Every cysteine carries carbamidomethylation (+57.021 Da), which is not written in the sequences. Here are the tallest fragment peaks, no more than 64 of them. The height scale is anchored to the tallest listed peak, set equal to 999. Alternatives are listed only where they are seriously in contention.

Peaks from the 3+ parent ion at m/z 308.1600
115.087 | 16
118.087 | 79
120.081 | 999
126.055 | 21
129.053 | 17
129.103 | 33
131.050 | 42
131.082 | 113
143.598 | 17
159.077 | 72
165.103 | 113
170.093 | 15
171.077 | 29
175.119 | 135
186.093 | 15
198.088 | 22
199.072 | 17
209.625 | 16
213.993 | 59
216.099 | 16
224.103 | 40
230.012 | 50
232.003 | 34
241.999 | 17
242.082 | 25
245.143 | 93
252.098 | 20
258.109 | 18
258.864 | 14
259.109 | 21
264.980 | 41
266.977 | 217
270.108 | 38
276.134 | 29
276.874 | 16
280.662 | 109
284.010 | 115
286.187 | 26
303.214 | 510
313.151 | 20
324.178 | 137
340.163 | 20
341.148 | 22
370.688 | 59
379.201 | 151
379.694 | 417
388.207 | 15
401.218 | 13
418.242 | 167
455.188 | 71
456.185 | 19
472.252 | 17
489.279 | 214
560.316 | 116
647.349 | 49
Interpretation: FQSAADKR
How sure: 0.90
Modified residues: none | Elemental formula: C39H63N13O13 | Protein match: Protein max (MAX, P61244) | Stretches of unproven order: none
Fragment assignments: imm. F = 120.08, internal-SA-CO = 131.08, y2-NH3++ = 143.60, internal-SA = 159.08, y1+ = 175.12, internal-QS-H2O = 198.09, y3++ = 209.63, internal-QS = 216.10, y4++ = 245.14, internal-AAD = 258.11, b2-NH3+ = 259.11, b2+ = 276.13, y5++ = 280.66, y2-NH3+ = 286.19, y2+ = 303.21, y6++ = 324.18, y7-H2O++ = 379.20, y7-NH3++ = 379.69, y7++ = 388.21, y3-NH3+ = 401.22, y3+ = 418.24, y4-NH3+ = 472.25, y4+ = 489.28, y5+ = 560.32, y6+ = 647.35

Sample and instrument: organism=Homo sapiens. Digestion: trypsin. Which fragmentation method? HCD.